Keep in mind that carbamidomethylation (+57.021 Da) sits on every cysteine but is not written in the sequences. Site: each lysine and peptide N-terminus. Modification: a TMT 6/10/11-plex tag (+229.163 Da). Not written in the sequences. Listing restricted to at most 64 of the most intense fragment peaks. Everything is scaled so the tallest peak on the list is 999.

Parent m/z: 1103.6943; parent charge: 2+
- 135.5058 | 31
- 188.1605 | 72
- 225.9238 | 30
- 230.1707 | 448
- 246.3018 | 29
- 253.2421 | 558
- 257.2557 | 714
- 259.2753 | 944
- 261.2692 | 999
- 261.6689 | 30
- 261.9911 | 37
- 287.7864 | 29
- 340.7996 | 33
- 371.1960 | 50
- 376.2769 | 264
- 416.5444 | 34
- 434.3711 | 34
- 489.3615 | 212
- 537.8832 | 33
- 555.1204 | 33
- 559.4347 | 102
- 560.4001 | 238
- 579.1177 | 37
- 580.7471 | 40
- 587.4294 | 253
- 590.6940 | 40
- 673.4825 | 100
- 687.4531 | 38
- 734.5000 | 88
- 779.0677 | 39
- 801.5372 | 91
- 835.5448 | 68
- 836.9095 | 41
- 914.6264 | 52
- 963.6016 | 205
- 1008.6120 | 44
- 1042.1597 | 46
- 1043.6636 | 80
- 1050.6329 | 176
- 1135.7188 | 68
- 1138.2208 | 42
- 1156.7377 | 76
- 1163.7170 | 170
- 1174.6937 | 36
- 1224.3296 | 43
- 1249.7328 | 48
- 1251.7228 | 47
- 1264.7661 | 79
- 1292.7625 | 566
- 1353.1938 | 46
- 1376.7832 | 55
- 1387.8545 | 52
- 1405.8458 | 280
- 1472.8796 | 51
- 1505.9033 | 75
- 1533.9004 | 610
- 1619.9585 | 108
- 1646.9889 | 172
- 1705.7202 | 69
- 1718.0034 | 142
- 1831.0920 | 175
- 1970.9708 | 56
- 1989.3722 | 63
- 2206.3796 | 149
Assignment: KFTQSIELQIALK
Estimated probability: 99%
Mods: only the fixed ones | Molecular formula: C94[13C]12H179N20[15N]3O26 | Monoisotopic mass: 2205.3705 Da | Mass error: +1.6 ppm | Intensity explained: 53% | Source protein: Large ribosomal subunit protein uL1 (MGAL_10B054213, A0A8B6CGB4) | Taxon: Mytilus galloprovincialis
Annotation: 376.2769 -> y1; 489.3615 -> y2; 560.4001 -> y3; 673.4825 -> y4; 801.5372 -> y5; 914.6264 -> y6; 1043.6636 -> y7; 1156.7377 -> y8; 1472.8796 -> y11; 1619.9585 -> y12; 587.4294 -> b1; 734.5000 -> b2; 835.5448 -> b3; 963.6016 -> b4; 1050.6329 -> b5; 1163.7170 -> b6; 1292.7625 -> b7; 1405.8458 -> b8; 1533.9004 -> b9; 1646.9889 -> b10; 1718.0034 -> b11; 1831.0920 -> b12; 1387.8545 -> b8-H2O; 559.4347 -> a1; 1135.7188 -> a6; 1264.7661 -> a7; 1505.9033 -> a9; 2206.3796 -> parent; 230.1707 -> cleaved tag

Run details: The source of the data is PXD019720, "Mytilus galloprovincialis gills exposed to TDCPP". The material is from Mytilus galloprovincialis. The sample: run type: fraction series; material: gills; mixed conditions: control, solvent control (acetone) and TDCPP 10 µg/L at 7 and 28 days; extract: high pH reversed-phase peptide fraction; fraction: fraction 8. Proteins were proteolysed with trypsin. Mass spectrometer used: LTQ Orbitrap Elite.